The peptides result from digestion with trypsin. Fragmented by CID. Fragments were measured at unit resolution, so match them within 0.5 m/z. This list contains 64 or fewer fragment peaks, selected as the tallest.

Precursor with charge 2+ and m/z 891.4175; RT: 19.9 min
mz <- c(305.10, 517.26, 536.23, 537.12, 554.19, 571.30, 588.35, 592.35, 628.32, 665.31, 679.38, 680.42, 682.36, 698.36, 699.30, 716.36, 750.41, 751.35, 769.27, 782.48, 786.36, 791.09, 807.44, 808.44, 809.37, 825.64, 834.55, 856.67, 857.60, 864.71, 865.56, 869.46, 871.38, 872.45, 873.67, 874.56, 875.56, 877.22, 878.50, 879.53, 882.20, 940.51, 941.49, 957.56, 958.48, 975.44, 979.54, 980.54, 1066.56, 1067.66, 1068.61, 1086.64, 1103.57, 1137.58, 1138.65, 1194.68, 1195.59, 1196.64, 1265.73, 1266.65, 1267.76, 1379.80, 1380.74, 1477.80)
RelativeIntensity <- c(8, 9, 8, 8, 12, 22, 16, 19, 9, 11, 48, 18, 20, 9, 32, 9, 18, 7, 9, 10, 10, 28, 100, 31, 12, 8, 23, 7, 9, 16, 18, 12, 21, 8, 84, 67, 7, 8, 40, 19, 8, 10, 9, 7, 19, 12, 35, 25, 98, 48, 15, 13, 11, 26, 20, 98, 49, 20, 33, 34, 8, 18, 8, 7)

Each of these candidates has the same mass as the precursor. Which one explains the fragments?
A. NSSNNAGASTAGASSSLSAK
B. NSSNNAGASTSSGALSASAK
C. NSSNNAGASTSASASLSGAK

Answer: A
Matched b and y ions: 20 for A, 14 for B and 12 for C.

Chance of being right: 99%
Ion assignments: 305.10: y3, 517.26: b5, 571.30: b6-NH3, 588.35: b6, 592.35: y6, 628.32: b7-NH3, 679.38: y7, 680.42: y7 iso1, 698.36: b8-H2O, 699.30: b8-NH3, 716.36: b8, 750.41: y8, 751.35: y8 iso1, 786.36: b9-NH3, 791.09: y18 2+, 807.44: y9, 808.44: y9 iso1, 834.55: y19 2+, 878.50: y10, 879.53: y10 iso1, 957.56: b11-H2O, 958.48: b11-NH3, 975.44: b11, 979.54: y11, 980.54: y11 iso1, 1066.56: y12, 1067.66: y12 iso1, 1103.57: b13, 1137.58: y13, 1138.65: y13 iso1, 1194.68: y14, 1195.59: y14 iso1, 1265.73: y15, 1379.80: y16, 1380.74: y16 iso1, 1477.80: b17